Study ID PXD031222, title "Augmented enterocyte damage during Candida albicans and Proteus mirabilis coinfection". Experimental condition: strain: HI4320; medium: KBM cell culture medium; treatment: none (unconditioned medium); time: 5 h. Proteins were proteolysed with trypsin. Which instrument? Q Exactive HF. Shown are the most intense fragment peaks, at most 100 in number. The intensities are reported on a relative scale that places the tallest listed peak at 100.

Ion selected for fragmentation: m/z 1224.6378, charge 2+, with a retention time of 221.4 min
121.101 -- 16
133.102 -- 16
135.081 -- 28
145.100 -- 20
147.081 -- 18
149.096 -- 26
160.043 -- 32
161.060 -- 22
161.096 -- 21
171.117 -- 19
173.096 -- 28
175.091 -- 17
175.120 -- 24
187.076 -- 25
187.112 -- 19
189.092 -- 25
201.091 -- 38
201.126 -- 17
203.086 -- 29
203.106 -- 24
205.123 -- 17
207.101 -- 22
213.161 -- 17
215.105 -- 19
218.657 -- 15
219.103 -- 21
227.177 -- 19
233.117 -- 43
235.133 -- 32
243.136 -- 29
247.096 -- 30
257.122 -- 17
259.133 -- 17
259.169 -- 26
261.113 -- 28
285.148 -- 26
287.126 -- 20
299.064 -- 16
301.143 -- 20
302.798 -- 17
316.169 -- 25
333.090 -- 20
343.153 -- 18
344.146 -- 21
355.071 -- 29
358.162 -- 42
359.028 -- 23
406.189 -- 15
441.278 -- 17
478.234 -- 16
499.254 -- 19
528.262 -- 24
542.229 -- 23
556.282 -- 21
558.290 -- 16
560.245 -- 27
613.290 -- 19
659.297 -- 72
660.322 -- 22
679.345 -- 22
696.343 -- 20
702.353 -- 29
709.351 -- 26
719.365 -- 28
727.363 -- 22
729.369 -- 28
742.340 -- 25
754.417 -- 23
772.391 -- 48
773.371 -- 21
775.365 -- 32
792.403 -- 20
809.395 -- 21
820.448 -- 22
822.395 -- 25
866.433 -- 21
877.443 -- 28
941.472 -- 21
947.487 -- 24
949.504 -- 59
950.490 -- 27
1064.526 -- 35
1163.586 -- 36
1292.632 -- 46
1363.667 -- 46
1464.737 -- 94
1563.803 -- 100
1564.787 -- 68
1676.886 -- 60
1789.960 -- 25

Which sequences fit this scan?
MALEDVLIVTAEVDENLYLAAR
Probability: 99%

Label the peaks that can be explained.
175.120 [y1] | 949.504 [y8] | 1064.526 [y9] | 1163.586 [y10] | 1292.632 [y11] | 1363.667 [y12] | 1464.737 [y13] | 1563.803 [y14] | 1676.886 [y15] | 1789.960 [y16] | 203.086 [b2] | 316.169 [b3] | 560.245 [b5] | 659.297 [b6] | 772.391 [b7] | 542.229 [b5-H2O] | 175.091 [a2] | 344.146 [int. EDV] | 358.162 [int. LED]

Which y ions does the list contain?
y1, y8, y9, y10, y11, y12, y13, y14, y15 and y16.